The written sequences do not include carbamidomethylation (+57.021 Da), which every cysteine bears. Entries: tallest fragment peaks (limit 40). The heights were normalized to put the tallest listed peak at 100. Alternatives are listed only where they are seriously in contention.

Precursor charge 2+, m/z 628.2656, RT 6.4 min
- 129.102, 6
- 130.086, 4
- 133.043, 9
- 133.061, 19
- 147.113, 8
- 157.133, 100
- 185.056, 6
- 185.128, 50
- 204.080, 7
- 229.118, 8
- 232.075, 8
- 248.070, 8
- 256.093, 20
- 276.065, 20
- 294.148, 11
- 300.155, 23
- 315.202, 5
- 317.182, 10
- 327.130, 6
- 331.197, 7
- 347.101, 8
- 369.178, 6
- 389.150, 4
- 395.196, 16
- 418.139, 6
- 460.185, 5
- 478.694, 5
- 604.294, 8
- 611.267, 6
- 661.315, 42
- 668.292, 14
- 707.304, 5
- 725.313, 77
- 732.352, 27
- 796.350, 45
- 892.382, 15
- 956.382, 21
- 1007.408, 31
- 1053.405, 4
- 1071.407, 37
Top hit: ALDCAGGSETM[Oxidation]K
Assignment confidence: secure
PTMs: oxidation on M11; Formula: C48H82N14O21S2; Protein match: All-trans-retinol dehydrogenase [NAD(+)] ADH4 (ADH4, P08319); Protein's organism: Homo sapiens; Measured neutral mass: 1254.517 Da; Residues whose order the peaks leave open: A1-L2, S8-E9
Matched peaks: 129.102 -> y1-H2O, 130.086 -> y1-NH3, 133.043 -> imm(C(cam)), 147.113 -> y1, 157.133 -> a2, 185.128 -> b2, 204.080 -> internal CA-CO, 229.118 -> internal LD, 232.075 -> internal CA, 248.070 -> internal DC-CO, 276.065 -> internal DC, 294.148 -> y2, 300.155 -> b3, 331.197 -> y3-CH4SO, 347.101 -> internal DCA, 389.150 -> internal LDC, 395.196 -> y3, 460.185 -> b4, 478.694 -> y9++, 604.294 -> y6-CH4SO, 611.267 -> y5, 661.315 -> y7-CH4SO, 668.292 -> y6, 707.304 -> y7-H2O, 725.313 -> y7, 732.352 -> y8-CH4SO, 796.350 -> y8, 892.382 -> y9-CH4SO, 956.382 -> y9, 1007.408 -> y10-CH4SO, 1053.405 -> y10-H2O, 1071.407 -> y10

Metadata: Sample organism: Homo sapiens. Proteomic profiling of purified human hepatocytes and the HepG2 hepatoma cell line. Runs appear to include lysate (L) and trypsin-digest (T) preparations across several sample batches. Sample conditions: method: Q Exactive, LC-MS/MS. How were the ions fragmented? By HCD.